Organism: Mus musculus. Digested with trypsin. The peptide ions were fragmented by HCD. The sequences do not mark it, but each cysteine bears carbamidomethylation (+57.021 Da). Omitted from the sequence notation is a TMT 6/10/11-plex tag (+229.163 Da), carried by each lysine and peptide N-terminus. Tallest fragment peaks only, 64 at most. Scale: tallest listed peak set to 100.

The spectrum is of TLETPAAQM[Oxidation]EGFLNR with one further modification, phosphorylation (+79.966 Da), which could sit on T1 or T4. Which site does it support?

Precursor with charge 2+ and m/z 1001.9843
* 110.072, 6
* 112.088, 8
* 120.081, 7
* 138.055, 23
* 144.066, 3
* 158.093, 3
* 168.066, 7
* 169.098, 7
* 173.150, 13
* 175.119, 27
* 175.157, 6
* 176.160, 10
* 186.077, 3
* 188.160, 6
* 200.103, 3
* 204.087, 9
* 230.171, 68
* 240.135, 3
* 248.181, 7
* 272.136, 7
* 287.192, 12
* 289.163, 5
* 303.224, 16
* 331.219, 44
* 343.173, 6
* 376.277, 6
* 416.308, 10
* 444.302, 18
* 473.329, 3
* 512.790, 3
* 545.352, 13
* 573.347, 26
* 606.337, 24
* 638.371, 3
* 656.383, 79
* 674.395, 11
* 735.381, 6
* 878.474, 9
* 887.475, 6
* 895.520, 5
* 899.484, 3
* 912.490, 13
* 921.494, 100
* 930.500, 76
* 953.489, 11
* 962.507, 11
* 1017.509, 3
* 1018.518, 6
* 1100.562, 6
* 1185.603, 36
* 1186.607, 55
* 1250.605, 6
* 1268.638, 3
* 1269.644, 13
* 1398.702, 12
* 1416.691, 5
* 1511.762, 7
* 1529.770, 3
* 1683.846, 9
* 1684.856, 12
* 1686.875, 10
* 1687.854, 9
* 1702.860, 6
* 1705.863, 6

b1 at 331.219, b2 at 444.302 and b3 at 573.347 can be explained by T4 but not by T1. site: T4 | peptide: TLET[Phospho]PAAQM[Oxidation]EGFLNR.

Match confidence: 99%
Annotation: y1 = 175.119; y2 = 289.163; y5 = 606.337; y6 = 735.381; b1 = 331.219; b2 = 444.302; b3 = 573.347; y1-NH3 = 158.093; y2-NH3 = 272.136; y9-CH4SO = 1017.509; y11-CH4SO = 1185.603; b4-H3PO4 = 656.383; b7-H3PO4 = 895.520; a1 = 303.224; a2 = 416.308; a3 = 545.352; PAA internal = 240.135; imm R-NH3 = 112.088; imm F = 120.081; tag ion = 230.171